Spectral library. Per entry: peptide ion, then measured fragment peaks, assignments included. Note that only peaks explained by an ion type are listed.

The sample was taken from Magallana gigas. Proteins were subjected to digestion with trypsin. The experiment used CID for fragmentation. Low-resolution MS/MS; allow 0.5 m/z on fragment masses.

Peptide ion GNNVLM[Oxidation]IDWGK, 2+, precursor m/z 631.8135
204.21 49 y2
286.16 35 b3
357.19 95 a4
368.17 49 b4-NH3
385.16 215 b4
390.29 191 y3
481.34 68 b5-NH3
498.29 62 b5
505.40 211 y4
546.35 98 y9++
618.38 175 y5
619.49 40 y5 iso1
645.34 37 b6
741.43 106 b7-NH3
758.38 130 b7
759.52 25 b7 iso1
765.39 279 y6
766.41 28 y6 iso1
873.44 146 b8
878.44 999 y7
879.54 56 y7 iso1
977.51 108 y8
1042.47 76 b9-NH3
1059.44 125 b9
Confidence: 99%

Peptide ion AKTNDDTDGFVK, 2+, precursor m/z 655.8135
200.19 62 b2
246.32 23 y2
283.31 22 b3-H2O
450.36 214 y4
451.35 35 y4 iso1
512.29 17 b5-H2O
530.35 135 b5
531.50 17 b5 iso1
565.40 21 y5
620.50 81 y11++
645.37 87 b6
647.10 999 p-H2O++
666.43 85 y6
667.50 15 y6 iso1
781.45 217 y7
782.52 46 y7 iso1
843.41 37 b8-H2O
861.43 233 b8
862.55 49 b8 iso1
896.43 63 y8
897.60 15 y8 iso1
1010.49 172 y9
1011.59 59 y9 iso1
1047.45 21 b10-H2O
1065.51 75 b10
1066.46 25 b10 iso1
1093.52 156 y10-H2O
1111.51 539 y10
1112.55 177 y10 iso1
1146.54 32 b11-H2O
1164.51 125 b11
1165.54 44 b11 iso1
Confidence: 99%